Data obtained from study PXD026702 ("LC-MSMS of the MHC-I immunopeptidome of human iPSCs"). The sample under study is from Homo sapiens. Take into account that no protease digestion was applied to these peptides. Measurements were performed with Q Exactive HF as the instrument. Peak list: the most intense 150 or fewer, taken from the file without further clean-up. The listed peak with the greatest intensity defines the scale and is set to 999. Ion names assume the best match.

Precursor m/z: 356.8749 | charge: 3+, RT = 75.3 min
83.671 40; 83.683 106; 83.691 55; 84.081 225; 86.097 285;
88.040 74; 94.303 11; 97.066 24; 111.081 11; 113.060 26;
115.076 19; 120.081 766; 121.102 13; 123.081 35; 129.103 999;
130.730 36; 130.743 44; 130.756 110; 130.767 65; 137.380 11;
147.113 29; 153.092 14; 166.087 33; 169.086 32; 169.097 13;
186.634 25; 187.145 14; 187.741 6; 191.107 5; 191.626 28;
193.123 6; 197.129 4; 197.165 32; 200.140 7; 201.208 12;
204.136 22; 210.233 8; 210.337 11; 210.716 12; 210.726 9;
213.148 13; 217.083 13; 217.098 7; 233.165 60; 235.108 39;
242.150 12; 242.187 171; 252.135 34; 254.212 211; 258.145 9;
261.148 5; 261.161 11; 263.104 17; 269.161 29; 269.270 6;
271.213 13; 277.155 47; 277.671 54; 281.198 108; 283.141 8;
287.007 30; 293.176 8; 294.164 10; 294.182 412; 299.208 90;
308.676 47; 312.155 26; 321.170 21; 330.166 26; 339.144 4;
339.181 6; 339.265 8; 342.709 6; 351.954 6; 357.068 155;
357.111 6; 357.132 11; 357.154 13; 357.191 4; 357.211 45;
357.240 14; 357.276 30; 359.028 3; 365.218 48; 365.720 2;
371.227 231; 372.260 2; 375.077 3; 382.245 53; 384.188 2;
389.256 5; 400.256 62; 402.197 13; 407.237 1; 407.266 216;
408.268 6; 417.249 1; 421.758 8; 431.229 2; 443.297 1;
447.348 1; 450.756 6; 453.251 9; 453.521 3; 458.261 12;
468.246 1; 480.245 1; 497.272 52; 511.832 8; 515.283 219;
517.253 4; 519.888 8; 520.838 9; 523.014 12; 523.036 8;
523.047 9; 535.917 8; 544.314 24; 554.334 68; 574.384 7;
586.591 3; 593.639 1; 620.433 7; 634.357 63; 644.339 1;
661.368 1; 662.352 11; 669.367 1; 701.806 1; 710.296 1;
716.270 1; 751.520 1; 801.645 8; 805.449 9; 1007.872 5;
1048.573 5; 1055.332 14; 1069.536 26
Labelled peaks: 84.08 imm. K-NH3 | 86.10 imm. L/I | 88.04 imm. D | 120.08 imm. F | 166.09 y1 | 169.10 b2-NH3 | 191.63 b4-H2O^2+ | 204.14 y3^2+ | 217.08 internal TD | 233.17 internal FI-CO | 235.11 internal DF-CO | 242.19 internal KI | 258.15 b5^2+ | 261.16 internal FI | 263.10 internal DF | 269.16 y4-NH3^2+ | 271.21 a3 | 277.16 y2-NH3 | 277.67 y4^2+ | 281.20 b3-H2O | 294.18 y2 | 299.21 b3 | 312.16 internal ITD-H2O | 330.17 internal ITD | 372.26 a4 | 382.25 b4-H2O | 389.26 y3-H2O | 400.26 b4 | 407.27 y3 | 408.27 y3 isotope | 458.26 internal KITD | 497.27 b5-H2O | 515.28 b5 | 554.33 y4 | 634.36 a6 | 644.34 b6-H2O | 662.35 b6 | 669.37 y5
Best hit: GKITDFIKF
Confidence: 0.98
Modified residues: none; Molecular formula: C52H81N11O13; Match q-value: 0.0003; Precursor neutral mass: 1067.603 Da